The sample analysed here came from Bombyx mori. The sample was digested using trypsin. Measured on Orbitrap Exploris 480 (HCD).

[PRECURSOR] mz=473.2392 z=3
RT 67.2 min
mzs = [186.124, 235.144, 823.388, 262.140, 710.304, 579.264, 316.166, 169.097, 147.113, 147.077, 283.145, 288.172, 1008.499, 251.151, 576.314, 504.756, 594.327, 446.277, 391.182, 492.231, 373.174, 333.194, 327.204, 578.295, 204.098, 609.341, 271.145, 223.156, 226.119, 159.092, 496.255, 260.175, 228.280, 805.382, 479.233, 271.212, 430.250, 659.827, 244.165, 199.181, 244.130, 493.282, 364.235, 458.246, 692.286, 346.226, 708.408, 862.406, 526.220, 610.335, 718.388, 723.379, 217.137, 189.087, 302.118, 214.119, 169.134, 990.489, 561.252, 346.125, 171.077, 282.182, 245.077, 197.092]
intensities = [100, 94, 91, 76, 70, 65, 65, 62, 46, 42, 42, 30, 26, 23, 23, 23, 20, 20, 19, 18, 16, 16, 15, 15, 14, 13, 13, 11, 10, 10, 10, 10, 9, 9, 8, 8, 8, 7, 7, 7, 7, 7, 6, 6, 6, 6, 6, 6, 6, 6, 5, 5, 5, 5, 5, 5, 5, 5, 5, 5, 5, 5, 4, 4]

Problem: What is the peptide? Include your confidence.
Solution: VYFK[Carbamidomethyl]IMSTEDK
Confidence: probable

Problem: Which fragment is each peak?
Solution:
- y(1), 147.113
- y(2), 262.140
- y(3), 391.182
- y(4), 492.231
- y(5), 579.264
- y(6), 710.304
- y(7), 823.388
- y(8), 1008.499
- y(8)²⁺, 504.756
- y(9)²⁺, 578.295
- y(10)²⁺, 659.827
- b(5), 708.408
- y(2)-H2O, 244.130
- y(3)-H2O, 373.174
- y(5)-H2O, 561.252
- y(7)-H2O, 805.382
- y(8)-H2O, 990.489
- a(2), 235.144
- int. ST-H2O, 171.077
- int. ST, 189.087
- int. ED, 245.077
- int. FK[Carbamidomethyl], 333.194
- int. TED, 346.125
- int. K[Carbamidomethyl]IM, 430.250
- int. FK[Carbamidomethyl]I, 446.277
- int. YFK[Carbamidomethyl], 496.255
- int. YFK[Carbamidomethyl]I, 609.341

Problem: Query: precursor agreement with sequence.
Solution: Computed m/z 473.2392, giving -0.1 ppm error.

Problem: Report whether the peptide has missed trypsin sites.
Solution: Zero.

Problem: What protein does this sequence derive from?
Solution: Low molecular mass lipoprotein PBMHP-6 (P09334), residues 157 to 167; it is shared, with other genes numbering 2.

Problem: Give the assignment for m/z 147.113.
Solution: The ion observed at m/z 147.113 is y(1). It represents the last residue (K), charge 1+.